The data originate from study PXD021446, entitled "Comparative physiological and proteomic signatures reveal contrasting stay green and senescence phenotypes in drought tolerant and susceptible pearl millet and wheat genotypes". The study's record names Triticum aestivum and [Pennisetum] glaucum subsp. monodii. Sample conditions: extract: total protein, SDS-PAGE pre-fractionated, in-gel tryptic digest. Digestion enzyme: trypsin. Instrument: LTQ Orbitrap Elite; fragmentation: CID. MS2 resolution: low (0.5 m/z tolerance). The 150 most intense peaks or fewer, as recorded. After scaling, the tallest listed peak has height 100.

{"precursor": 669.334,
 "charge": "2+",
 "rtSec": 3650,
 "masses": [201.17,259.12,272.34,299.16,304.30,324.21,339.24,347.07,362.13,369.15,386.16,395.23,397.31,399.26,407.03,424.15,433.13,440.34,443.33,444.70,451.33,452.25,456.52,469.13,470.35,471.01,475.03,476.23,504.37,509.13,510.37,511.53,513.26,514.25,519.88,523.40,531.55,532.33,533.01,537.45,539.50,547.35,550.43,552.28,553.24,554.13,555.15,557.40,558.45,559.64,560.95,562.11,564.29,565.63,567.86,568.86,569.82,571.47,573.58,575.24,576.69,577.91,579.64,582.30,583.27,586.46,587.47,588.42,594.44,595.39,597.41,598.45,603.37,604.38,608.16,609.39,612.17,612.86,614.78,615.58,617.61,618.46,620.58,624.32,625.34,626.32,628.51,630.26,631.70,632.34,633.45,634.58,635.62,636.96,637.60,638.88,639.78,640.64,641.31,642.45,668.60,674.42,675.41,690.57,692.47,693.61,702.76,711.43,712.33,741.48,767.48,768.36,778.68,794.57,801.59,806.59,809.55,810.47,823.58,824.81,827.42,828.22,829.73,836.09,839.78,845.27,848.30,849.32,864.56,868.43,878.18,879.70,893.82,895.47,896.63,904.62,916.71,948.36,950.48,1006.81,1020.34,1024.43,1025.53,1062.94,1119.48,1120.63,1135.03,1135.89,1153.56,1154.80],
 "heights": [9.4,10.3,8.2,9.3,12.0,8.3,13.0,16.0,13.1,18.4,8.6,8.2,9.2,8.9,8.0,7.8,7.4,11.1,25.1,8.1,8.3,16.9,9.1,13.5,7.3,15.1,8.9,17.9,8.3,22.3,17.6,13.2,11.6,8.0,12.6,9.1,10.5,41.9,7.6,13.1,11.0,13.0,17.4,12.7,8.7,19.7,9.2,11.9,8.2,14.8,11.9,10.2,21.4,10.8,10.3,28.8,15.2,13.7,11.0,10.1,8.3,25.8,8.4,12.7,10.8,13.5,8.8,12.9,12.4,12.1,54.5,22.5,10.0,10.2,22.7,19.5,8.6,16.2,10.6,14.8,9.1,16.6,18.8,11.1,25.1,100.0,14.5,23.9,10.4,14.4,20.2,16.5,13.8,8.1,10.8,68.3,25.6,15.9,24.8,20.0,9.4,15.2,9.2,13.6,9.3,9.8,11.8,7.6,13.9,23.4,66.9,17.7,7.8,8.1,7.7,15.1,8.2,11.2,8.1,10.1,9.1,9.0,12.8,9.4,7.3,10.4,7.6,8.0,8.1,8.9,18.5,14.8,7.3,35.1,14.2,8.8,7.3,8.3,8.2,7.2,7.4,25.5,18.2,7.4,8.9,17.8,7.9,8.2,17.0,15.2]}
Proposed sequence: LAEEQVASYEAK (95%); alternatively LAEEQAVSYEAK (5%)
Mods: none
Elemental formula: C58H92N14O22
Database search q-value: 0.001
Stretches of unproven order: L1-A2, V6-A7, Y9-E10, A11-K12
Assigned peaks for the first candidate: 201.17 = y2-NH3 | 443.33 = b4 | 510.37 = y4 | 597.41 = y5 | 598.45 = y5 M+1 | 741.48 = b7 | 767.48 = y7 | 768.36 = y7 M+1 | 810.47 = b8-H2O | 895.47 = y8 | 896.63 = y8 M+1 | 1120.63 = b10 | 1153.56 = y10